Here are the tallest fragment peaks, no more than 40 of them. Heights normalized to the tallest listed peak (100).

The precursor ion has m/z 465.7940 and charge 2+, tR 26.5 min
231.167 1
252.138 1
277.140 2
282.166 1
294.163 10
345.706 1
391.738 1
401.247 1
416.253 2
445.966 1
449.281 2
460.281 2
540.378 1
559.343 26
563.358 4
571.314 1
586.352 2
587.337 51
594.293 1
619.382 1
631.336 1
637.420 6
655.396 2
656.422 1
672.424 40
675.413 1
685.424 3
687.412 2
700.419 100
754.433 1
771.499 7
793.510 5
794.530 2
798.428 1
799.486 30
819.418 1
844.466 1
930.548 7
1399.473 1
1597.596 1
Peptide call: HRPPVIVL, probability 99%
Modifications: none
Error: -8.2 ppm
Bonds covered: 6 of 7
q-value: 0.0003
Species: Homo sapiens
Precursor neutral mass: 929.573 Da
Residues whose order the peaks leave open: P4-V5
Annotated peaks: y2 (231.17), b2-17 (277.14), b2 (294.16), b7-17^2 (391.74), y5 (540.38), a5 (559.34), b5 (587.34), y6 (637.42), a6 (672.42), b6 (700.42), a7 (771.50), y7 (793.51), b7 (799.49)

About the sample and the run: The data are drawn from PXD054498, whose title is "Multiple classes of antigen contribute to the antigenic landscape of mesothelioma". Material from Homo sapiens was analysed. The peptides under study were measured in the absence of a protease digestion step. Source instrument: Bruker Daltonics timsTOF series.